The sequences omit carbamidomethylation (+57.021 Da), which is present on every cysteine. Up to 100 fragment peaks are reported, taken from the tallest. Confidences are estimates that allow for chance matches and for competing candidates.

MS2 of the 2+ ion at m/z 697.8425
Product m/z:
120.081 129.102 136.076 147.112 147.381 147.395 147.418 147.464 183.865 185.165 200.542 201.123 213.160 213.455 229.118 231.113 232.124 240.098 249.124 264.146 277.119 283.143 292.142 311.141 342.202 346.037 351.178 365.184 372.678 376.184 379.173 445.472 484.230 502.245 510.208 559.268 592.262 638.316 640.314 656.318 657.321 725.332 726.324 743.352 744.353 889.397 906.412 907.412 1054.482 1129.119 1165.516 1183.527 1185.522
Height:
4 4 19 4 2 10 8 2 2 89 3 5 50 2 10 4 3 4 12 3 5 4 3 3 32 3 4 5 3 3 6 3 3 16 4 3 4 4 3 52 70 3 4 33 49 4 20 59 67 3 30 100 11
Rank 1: LVEFYSPGHSMK
Match confidence: 99%
Competing matches: none close
Formula: C64H95N15O18S | Calculated monoisotopic mass: 1393.6700 Da | Precursor error: +0.3 ppm | Share of listed intensity explained: 47% | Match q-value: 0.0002 | Protein match: Multidrug resistance-associated protein 4-like (LOC113493562, A0A7E5VGG8) | Location: 117-128 | Organism: Trichoplusia ni
Fragment annotation: 147.112 = y1, 365.184 = y3, 502.245 = y4, 559.268 = y5, 656.318 = y6, 743.352 = y7, 906.412 = y8, 213.160 = b2, 342.202 = b3, 129.102 = y1-H2O, 484.230 = y4-H2O, 638.316 = y6-H2O, 725.332 = y7-H2O, 726.324 = y7-NH3, 889.397 = y8-NH3, 185.165 = a2, 201.123 = VE-CO internal, 229.118 = VE internal, 249.124 = EF-CO internal, 277.119 = EF internal, 283.143 = FY-CO internal, 292.142 = PGH internal, 311.141 = FY internal, 376.184 = VEF internal, 379.173 = SPGH internal, 120.081 = immonium F, 136.076 = immonium Y

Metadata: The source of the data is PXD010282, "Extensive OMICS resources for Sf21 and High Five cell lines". Species in the dataset: Spodoptera frugiperda and Trichoplusia ni. Experimental condition: strain: High Five; material: cells; extract: tryptic peptides, high pH reversed-phase prefractionated; method: MaxQuant Andromeda peak list, HCD FTMS. The digesting enzyme was trypsin. Processing: isotope clusters collapsed and converted to charge 1; other peaks left as measured.